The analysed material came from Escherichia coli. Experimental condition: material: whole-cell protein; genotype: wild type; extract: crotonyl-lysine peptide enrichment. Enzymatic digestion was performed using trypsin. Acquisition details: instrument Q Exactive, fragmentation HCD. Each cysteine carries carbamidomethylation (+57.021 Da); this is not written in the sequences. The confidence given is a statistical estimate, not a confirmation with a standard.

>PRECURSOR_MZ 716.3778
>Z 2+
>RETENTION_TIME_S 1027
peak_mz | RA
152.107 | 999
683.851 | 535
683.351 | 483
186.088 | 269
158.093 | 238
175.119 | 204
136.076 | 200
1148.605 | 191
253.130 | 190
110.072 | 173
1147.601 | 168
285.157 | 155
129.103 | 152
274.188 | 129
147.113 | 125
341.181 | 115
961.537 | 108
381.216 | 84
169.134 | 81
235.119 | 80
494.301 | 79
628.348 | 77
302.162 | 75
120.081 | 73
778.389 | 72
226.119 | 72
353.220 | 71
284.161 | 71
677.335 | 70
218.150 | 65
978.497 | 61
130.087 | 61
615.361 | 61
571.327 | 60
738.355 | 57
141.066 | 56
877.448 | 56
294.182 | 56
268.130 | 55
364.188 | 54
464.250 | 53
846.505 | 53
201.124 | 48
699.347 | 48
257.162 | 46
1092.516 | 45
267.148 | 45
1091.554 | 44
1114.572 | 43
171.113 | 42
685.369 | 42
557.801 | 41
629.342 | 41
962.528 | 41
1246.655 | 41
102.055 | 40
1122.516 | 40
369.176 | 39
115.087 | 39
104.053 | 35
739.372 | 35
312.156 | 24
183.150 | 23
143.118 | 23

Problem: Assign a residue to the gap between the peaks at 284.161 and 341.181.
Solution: Here the gap is 57.020, a match for glycine (G) with its residue mass of 57.021.

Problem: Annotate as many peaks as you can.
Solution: 175.119 y1 +R; 677.335 y5; 778.389 y6 +T; 877.448 y7 +V; 978.497 y8 +T; 1148.605 y10 +GL; 284.161 b2 +SK[Crotonyl]; 341.181 b3 +G; 158.093 y1-NH3; 136.076 Y immonium

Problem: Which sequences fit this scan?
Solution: SK[Crotonyl]GLTVTPYQNR [probable, 90%]

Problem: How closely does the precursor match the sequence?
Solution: Using the theoretical m/z of 716.3832, one obtains an error of -7.5 ppm.

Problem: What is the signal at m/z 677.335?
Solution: m/z 677.335 is labelled y5, which refers to the last 5 residues (PYQNR), charge 1+.

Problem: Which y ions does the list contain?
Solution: y1, y5, y6, y7, y8 and y10.

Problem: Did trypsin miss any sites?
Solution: Missed cleavages: none.